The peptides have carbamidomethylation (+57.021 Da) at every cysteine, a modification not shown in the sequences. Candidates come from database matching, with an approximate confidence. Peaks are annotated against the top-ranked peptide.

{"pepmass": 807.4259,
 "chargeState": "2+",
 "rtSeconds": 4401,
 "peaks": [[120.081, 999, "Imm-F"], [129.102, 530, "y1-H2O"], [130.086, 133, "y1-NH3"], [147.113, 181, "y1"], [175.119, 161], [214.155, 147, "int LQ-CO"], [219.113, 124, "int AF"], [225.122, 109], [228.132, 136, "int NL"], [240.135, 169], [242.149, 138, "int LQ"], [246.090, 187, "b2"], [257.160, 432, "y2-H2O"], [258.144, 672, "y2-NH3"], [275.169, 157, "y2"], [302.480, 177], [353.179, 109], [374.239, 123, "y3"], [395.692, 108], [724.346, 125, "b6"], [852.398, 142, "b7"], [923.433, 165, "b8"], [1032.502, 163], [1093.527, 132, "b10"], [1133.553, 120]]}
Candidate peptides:
1. MNLDHLQAVAFVQK (99%)
Modified residues: none
Monoisotopic mass: 1612.8395 Da
Error: -1.4 ppm
Explained intensity: 80%
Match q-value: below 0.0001

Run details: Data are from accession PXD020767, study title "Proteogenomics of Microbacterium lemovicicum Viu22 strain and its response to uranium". The sample derives from Microbacterium sp. LEw-1055. Recorded for this sample: strain: Viu22. Proteins were cut into peptides with trypsin. The spectra were recorded on Q Exactive HF.